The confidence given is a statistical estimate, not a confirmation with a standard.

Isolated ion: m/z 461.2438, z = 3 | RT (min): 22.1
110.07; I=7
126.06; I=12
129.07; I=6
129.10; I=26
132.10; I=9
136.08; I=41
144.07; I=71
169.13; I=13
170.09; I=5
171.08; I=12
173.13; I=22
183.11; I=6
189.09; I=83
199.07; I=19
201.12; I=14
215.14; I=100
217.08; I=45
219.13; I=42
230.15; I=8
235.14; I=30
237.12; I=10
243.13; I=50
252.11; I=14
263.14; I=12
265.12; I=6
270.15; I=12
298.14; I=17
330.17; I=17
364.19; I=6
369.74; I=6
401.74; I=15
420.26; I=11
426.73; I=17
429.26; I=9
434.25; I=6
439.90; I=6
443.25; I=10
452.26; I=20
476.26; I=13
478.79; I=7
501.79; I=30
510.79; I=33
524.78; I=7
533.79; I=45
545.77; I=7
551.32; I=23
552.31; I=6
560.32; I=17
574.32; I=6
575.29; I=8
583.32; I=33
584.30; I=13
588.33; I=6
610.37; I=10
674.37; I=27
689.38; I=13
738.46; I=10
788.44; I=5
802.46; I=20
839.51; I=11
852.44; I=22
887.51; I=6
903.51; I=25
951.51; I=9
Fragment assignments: 136.08 Imm-Y, 173.13 internal-TV-CO, 183.11 internal-TV-H2O, 189.09 a2, 199.07 b2-H2O, 201.12 internal-TV, 215.14 y2, 217.08 b2, 230.15 internal-TK, 235.14 internal-VY-CO, 237.12 internal-YT-CO, 263.14 internal-VY, 265.12 internal-YT, 298.14 b3-H2O, 364.19 internal-TVY, 369.74 y7-CH4SO++, 401.74 y7++, 420.26 y8-CH4SO++, 443.25 y8-H2O++, 452.26 y8++, 501.79 y9-CH4SO++, 524.78 y9-H2O++, 533.79 y9++, 551.32 y10-CH4SO++, 574.32 y10-H2O++, 575.29 b10-H2O++, 583.32 y10++, 584.30 b10++, 610.37 y6-CH4SO, 674.37 y6, 738.46 y7-CH4SO, 802.46 y7, 839.51 y8-CH4SO, 903.51 y8
Match: DTVYTKGRVM(ox)PV (prob. 99%)
Modifications: oxidation on M10; Theoretical neutral mass: 1380.7071 Da; Mass error: +1.8 ppm; Protein's organism: Homo sapiens; Neutral mass: 1380.710 Da

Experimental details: Organism(s): Homo sapiens. The study asks whether peptides from dietary cow's milk proteins pass into human breast milk. Breast milk from mothers drinking a cup of bovine milk daily was compared, in blinded assays, with milk from mothers on a strict dairy-free diet, using LC-MS/MS peptide identification alongside Western blot and ELISA. Conditions of this sample: material: breast milk. MS2 fragmentation method: HCD.